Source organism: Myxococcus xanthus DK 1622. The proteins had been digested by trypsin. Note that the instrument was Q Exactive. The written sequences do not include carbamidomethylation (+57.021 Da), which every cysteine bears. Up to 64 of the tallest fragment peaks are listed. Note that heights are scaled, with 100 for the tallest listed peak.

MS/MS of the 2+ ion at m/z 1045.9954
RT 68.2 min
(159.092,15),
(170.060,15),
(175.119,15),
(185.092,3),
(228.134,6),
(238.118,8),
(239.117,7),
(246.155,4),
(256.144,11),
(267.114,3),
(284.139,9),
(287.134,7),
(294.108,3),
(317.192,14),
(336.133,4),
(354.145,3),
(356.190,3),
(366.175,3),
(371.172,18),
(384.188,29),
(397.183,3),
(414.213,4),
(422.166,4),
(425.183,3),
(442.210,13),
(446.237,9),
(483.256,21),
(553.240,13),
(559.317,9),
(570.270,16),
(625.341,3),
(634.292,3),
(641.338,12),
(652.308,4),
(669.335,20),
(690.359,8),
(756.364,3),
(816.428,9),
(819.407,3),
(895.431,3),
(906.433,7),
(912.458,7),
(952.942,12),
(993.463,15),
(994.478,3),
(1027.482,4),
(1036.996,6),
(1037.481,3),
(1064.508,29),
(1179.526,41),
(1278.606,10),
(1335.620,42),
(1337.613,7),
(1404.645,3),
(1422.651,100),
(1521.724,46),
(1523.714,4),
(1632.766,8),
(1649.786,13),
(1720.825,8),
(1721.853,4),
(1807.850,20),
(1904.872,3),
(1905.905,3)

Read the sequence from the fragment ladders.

The precursor's neutral mass is 2089.976 Da, given m/z 1045.9954 and charge 2+.

y ions read from the C-terminal end; the starting point is water plus a proton (19.018):
y1 175.119: +156.101 = R
y2 246.155: +71.036 = A
y3 317.192: +71.037 = A
y4 446.237: +129.045 = E
y5 559.317: +113.080 = L/I
y6 690.359: +131.042 = M
y7 819.407: +129.048 = E
y8 906.433: +87.026 = S
y9 993.463: +87.030 = S
y10 1064.508: +71.045 = A
y11 1179.526: +115.018 = D
y12 1278.606: +99.080 = V
y13 1335.620: +57.014 = G
y14 1422.651: +87.031 = S
y15 1521.724: +99.073 = V
y16 1649.786: +128.062 = Q
y17 1720.825: +71.039 = A
y18 1807.850: +87.025 = S
Subtracting the last y ion from MH+: 283.13 = a gap consistent with P + W

Reading the b ions from the N-terminus, with a proton (1.007) as the start:
b2 284.139: +283.132 = a gap consistent with P + W
b3 371.172: +87.033 = S
b4 442.210: +71.038 = A
b5 570.270: +128.060 = Q
b6 669.335: +99.065 = V
b7 756.364: +87.029 = S
b ion 912.458: +156.094 = a gap consistent with R, or G + V
b ion 1027.482: +115.024 = D

So far the sequence reads (283.132 Da)SAQVSGVDASSEMLEAAR, with masses in place of the unread parts. L stands for leucine or isoleucine, which have the same mass.

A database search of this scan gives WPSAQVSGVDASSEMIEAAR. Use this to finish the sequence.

283.132 Da is WP, whose residues add up to 283.132.
Calculated mass 2089.974 Da; observed 2089.976 Da.

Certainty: almost certain
Annotated peaks: y1 175.119; y2 246.155; y3 317.192; y4 446.237; y5 559.317; y6 690.359; y7 819.407; y8 906.433; y9 993.463; y10 1064.508; y11 1179.526; y12 1278.606; y13 1335.620; y14 1422.651; y15 1521.724; y16 1649.786; y17 1720.825; y18 1807.850; y19 1904.872; y19^2 952.942; b2 284.139; b3 371.172; b4 442.210; b5 570.270; b6 669.335; b7 756.364; b9 912.458; b10 1027.482; y14-18 1404.645; y16-17 1632.766; b5-17 553.240; b6-17 652.308; b9-17 895.431; a2 256.144; a4 414.213; a6 641.338; precursor-18^2 1036.996; precursor-17^2 1037.481; int(PS) 185.092; int(QV) 228.134; int(SAQ) 287.134; int(PSAQ) 384.188; int(PSAQV) 483.256; W immonium 159.092